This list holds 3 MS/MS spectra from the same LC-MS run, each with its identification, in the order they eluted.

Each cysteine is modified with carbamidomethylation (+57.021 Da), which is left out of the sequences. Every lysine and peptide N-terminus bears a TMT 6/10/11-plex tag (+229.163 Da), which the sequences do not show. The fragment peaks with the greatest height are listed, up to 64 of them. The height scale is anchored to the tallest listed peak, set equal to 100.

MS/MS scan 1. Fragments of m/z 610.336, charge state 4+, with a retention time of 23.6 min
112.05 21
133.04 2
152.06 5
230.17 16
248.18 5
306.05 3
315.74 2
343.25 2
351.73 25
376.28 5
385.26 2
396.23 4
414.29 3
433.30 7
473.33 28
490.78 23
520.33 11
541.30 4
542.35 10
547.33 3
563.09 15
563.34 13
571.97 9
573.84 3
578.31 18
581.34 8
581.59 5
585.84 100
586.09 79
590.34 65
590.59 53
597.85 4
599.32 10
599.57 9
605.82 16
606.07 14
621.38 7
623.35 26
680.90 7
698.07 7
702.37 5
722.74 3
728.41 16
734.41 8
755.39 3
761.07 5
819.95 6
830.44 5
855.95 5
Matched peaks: {"376.28": "y1", "473.33": "y2", "351.73": "b2^2", "490.78": "b4^2", "541.30": "b5^2", "597.85": "b6^2", "542.35": "y3-98", "573.84": "y6-98^2", "680.90": "y8-98^2", "819.95": "y10-98^2", "585.84": "parent-98^4", "606.07": "parent-17^4", "133.04": "immonium C(cam)", "230.17": "tag ion", "586.09": "parent-98^4 13C"}
Candidates:
* KDYDTLSKCS(+79.97)PK (98%)
Backbone bonds with an ion: 6 of 11
Observed mass: 2437.315 Da

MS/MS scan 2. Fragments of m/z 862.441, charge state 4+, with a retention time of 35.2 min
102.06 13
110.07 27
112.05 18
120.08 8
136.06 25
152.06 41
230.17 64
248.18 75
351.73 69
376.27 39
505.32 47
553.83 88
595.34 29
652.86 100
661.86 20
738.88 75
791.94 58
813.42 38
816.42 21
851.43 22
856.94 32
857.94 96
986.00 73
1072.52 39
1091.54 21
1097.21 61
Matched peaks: {"376.27": "y1", "505.32": "y2", "553.83": "y5^2", "661.86": "y7^2", "791.94": "y9^2", "986.00": "y13^2", "351.73": "b2^2", "595.34": "b7^2", "652.86": "b8^2", "738.88": "b10^2", "857.94": "parent-18^4", "102.06": "immonium E", "120.08": "immonium F", "230.17": "tag ion"}
Candidates:
* KDLGSTEDGDGTDDFLTDKEDEK (90%)
Backbone bonds with an ion: 9 of 22
Observed mass: 3445.735 Da

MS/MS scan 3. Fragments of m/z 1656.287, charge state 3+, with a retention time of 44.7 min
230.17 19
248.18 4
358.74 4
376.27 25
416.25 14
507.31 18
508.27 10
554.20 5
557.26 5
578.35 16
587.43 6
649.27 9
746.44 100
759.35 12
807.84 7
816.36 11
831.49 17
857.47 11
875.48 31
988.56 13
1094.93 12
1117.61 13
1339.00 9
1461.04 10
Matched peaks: {"376.27": "y1", "507.31": "y2", "578.35": "y3", "746.44": "y5", "875.48": "y6", "988.56": "y7", "1117.61": "y8", "587.43": "b1", "358.74": "b2^2", "831.49": "b3", "416.25": "b3^2", "557.26": "b5^2", "857.47": "y6-18", "759.35": "b9-98^2", "230.17": "tag ion"}
Candidates:
* KEDS(+79.97)DEEEDDDS(+79.97)EEDEEDDEDEDEDEDEIEPAAMK (90%)
Backbone bonds with an ion: 11 of 34
Observed mass: 4965.839 Da

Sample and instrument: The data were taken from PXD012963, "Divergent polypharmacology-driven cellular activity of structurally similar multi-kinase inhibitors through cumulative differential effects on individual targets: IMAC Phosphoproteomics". The sample was prepared from Homo sapiens. The study compares two structurally related multi-kinase inhibitors, foretinib and cabozantinib, in lung cancer cells to explain their different anticancer activity. This dataset holds IMAC phosphoproteomics of H1155 cells treated with either drug or DMSO in duplicate, with all six samples combined in one TMT 6-plex pool and split into fractions. The sample: strain: NCI-H1155; material: cells; health: lung cancer cell line; dose: 1 µM; time: 3 h; extract: IMAC phosphopeptide enrichment; tmt channels: DMSO vehicle, foretinib, cabozantinib (duplicates each). Digestion: trypsin. Instrument of acquisition: Q Exactive.